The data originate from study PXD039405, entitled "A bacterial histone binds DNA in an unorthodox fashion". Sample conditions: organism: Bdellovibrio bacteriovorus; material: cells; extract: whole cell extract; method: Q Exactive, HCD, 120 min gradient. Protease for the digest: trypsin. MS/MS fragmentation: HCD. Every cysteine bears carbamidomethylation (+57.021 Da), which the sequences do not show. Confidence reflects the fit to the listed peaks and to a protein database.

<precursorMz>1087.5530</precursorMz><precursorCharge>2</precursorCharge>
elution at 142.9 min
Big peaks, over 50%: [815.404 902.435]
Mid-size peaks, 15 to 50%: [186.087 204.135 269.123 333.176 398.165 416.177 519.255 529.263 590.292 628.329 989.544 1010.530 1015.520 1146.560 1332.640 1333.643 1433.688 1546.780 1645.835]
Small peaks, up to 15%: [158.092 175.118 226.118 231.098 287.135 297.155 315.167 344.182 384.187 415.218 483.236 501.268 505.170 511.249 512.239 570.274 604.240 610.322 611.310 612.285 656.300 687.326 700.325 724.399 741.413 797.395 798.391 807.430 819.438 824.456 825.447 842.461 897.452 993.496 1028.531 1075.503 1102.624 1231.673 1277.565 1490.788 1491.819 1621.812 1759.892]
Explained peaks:
158.092  a_2
186.087  b_2
204.135  y_2
226.118  internal-PQ
231.098  internal-TE
269.123  b_3-18
287.135  b_3
297.155  internal-PQA
315.167  y_3-18
333.176  y_3
344.182  internal-TEI
384.187  internal-SPQA
398.165  b_4-18
415.218  internal-ATEI
416.177  b_4
483.236  internal-PQAW
501.268  a_5
511.249  b_5-18
512.239  b_5-17
519.255  y_4
529.263  b_5
590.292  y_5
610.322  b_6-18
628.329  b_6
741.413  b_7
797.395  y_7-18
798.391  y_7-18+i
815.404  y_7
824.456  b_8-18
842.461  b_8
902.435  y_8
1010.530  b_9-18
1015.520  y_9
1028.531  b_9
1146.560  y_10
1332.640  y_11
1333.643  y_11+i
1433.688  y_12
1546.780  y_13
1645.835  y_14
Peptide call: NATEIVLTWMLSPQAWEGK 99%
Chemical formula: C99H152N24O29S
Calculated monoisotopic mass: 2173.0878 Da
Explained intensity: 83%
Bond coverage: 15 of 18
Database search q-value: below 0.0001
Protein match: Cytochrome C biogenesis protein (B9G79_10845, A0A1Z3N992)
Protein positions: 60-78
Neutral mass: 2173.091 Da